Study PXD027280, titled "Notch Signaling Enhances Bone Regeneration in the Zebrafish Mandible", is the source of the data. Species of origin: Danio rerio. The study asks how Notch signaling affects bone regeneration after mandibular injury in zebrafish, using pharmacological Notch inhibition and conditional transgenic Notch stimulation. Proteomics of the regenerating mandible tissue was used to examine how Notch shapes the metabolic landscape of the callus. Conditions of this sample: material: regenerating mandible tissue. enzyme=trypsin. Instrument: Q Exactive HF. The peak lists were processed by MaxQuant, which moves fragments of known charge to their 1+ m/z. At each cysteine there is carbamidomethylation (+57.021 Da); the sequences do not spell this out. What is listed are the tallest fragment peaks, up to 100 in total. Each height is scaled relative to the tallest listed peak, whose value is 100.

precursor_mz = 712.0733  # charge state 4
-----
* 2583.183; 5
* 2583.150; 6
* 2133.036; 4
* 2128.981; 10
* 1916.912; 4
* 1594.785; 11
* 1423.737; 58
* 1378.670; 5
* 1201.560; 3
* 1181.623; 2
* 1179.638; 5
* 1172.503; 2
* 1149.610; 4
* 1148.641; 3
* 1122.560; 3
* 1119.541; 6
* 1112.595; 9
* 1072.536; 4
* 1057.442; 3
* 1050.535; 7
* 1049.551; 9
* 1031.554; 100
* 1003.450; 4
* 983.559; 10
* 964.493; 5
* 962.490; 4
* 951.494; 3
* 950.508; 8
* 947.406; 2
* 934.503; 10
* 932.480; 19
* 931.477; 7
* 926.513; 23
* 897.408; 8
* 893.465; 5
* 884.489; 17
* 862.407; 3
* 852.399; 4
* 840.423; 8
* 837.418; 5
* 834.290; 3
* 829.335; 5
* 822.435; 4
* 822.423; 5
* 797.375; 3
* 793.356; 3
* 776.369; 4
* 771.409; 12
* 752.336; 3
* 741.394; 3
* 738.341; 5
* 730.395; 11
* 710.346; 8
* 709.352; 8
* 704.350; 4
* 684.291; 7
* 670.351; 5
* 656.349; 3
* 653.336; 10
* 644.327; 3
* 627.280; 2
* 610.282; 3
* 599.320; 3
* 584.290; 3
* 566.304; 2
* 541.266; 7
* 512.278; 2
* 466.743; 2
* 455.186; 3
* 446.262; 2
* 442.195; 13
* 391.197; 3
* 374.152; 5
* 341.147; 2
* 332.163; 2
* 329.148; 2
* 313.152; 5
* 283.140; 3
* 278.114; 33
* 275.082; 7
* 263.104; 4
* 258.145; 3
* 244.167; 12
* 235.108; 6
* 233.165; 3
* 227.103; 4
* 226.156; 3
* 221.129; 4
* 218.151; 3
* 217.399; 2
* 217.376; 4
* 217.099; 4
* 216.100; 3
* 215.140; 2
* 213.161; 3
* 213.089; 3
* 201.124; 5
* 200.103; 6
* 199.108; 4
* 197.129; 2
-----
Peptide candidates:
1. FDPENNPDDSCTHHPGVPVFHDALK	strong
Molecular formula: C124H177N35O41S
Calculated mass: 2844.2562 Da
Precursor error: +2.8 ppm
Matched intensity: 11%
Cleavages seen: 6 of 24
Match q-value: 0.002
Species: Danio rerio
Assignments:
  235.108 a2
  263.104 b2
  332.163 a3
  446.262 y4
  566.304 y5-17
  710.346 y19^3
  730.395 y6
  926.513 y8
  1916.912 y17
  2128.981 y19
  2583.183 y23